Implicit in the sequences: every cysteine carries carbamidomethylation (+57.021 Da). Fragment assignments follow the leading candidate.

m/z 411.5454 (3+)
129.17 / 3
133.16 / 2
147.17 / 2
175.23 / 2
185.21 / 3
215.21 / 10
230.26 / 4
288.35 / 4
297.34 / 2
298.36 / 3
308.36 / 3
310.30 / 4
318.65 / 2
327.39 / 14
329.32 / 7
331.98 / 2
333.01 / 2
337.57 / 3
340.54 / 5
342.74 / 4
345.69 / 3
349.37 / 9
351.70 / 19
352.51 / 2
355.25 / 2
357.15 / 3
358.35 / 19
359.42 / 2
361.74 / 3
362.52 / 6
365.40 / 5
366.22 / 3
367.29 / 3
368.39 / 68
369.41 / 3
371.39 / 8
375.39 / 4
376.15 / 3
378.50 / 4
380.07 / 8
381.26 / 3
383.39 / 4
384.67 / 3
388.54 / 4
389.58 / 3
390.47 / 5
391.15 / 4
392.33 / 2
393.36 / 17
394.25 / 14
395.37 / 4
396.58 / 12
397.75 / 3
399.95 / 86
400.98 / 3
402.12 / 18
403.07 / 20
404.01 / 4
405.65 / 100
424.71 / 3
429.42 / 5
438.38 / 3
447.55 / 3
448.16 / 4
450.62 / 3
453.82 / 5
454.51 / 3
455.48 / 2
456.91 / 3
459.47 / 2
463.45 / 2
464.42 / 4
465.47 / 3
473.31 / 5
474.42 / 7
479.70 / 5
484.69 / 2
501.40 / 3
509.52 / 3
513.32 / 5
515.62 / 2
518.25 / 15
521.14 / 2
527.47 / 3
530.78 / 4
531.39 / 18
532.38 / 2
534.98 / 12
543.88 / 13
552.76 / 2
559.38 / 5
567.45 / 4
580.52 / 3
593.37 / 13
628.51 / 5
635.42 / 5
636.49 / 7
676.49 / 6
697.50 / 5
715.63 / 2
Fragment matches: 175.23: y1; 288.35: y2; 474.42: y3; 531.39: y4; 518.25: b4; 351.70: b6(2+); 349.37: y6-H2O(2+); 543.88: y9-H2O(2+); 371.39: b7-H2O(2+); 358.35: b3 or y6(2+); 405.65: p-H2O(3+); 532.38: y4+i
Plausible peptides:
- KQTCPSGWLR [99%]
Mods: only the fixed ones
Calculated mass: 1231.6132 Da
Precursor error: +1.0 ppm
Share of listed intensity explained: 28%
Bond coverage: 5 of 9
Protein's organism: Homo sapiens
Measured neutral mass: 1231.614 Da
Order not shown by the fragments: K1-C4, P5-S6

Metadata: The sample originates from Homo sapiens. Experimental condition: material: carotid atherosclerotic plaque tissue; clinical group: carotid atherosclerosis; method: SDS-PAGE in-gel tryptic digest, label-free LC-MS/MS; fraction: gel band 1. Digestion was done with trypsin. Fragmented by CID. The fragment scans are low resolution (about ±0.5 m/z).